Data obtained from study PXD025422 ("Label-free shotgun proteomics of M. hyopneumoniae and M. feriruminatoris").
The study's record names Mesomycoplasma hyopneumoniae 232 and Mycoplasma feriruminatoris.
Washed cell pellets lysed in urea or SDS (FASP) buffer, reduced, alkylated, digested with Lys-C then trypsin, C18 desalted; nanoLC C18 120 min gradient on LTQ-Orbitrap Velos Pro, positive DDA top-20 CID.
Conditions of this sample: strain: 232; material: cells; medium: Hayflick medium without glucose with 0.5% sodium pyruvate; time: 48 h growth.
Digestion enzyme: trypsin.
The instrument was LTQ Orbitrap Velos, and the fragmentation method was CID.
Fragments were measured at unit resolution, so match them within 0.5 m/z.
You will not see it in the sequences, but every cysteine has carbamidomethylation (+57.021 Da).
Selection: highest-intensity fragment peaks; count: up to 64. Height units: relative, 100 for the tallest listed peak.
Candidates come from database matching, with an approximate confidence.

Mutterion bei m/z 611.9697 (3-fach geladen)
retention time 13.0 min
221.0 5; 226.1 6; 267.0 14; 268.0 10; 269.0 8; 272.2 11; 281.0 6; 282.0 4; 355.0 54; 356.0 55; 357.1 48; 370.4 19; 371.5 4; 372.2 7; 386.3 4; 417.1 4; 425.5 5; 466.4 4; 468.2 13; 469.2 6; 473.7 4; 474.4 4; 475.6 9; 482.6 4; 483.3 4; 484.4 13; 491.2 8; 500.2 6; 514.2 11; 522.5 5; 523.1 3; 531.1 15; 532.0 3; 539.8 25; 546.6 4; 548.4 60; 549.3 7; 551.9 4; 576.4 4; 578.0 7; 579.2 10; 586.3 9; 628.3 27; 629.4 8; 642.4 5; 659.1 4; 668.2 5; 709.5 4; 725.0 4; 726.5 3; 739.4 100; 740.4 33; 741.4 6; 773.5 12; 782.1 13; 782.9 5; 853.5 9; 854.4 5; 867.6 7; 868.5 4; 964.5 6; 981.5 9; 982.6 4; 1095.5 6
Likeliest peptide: KQENQPQNQPQNQPR [near certain]
Elemental formula: C74H120N28O27
Calculated mass: 1832.8878 Da
Error: -0.3 ppm
Matched intensity: 47%
Bond coverage: 9 of 14
Source protein: Uncharacterized protein (mhp445, Q600L0)
Protein's organism: Mesomycoplasma hyopneumoniae
Neutral mass: 1832.887 Da
Order taken from the database: K1-E3, P6-Q7, N12-Q13, P14-R15
Ions assigned:
221.0 5 [?]; 226.1 6 [?]; 267.0 14 [?]; 268.0 10 [?]; 269.0 8 [?]; 272.2 11 [y2]; 281.0 6 [?]; 282.0 4 [?]; 355.0 54 [?]; 356.0 55 [?]; 357.1 48 [?]; 370.4 19 [y6++]; 371.5 4 [?]; 372.2 7 [?]; 386.3 4 [b3]; 417.1 4 [?]; 425.5 5 [?]; 466.4 4 [?]; 468.2 13 [?]; 469.2 6 [?]; 473.7 4 [?]; 474.4 4 [?]; 475.6 9 [?]; 482.6 4 [?]; 483.3 4 [?]; 484.4 13 [b8++]; 491.2 8 [y8++]; 500.2 6 [b4]; 514.2 11 [y4]; 522.5 5 [?]; 523.1 3 [?]; 531.1 15 [?]; 532.0 3 [?]; 539.8 25 [?]; 546.6 4 [?]; 548.4 60 [b9++]; 549.3 7 [?]; 551.9 4 [?]; 576.4 4 [?]; 578.0 7 [?]; 579.2 10 [?]; 586.3 9 [?]; 628.3 27 [b5]; 629.4 8 [b5 isotope]; 642.4 5 [y5]; 659.1 4 [?]; 668.2 5 [?]; 709.5 4 [?]; 725.0 4 [y12++]; 726.5 3 [?]; 739.4 100 [y6]; 740.4 33 [y6 isotope]; 741.4 6 [?]; 773.5 12 [?]; 782.1 13 [b13++]; 782.9 5 [?]; 853.5 9 [b7 or y14++]; 854.4 5 [?]; 867.6 7 [y7]; 868.5 4 [y7 isotope]; 964.5 6 [y8-NH3]; 981.5 9 [y8]; 982.6 4 [y8 isotope]; 1095.5 6 [b9]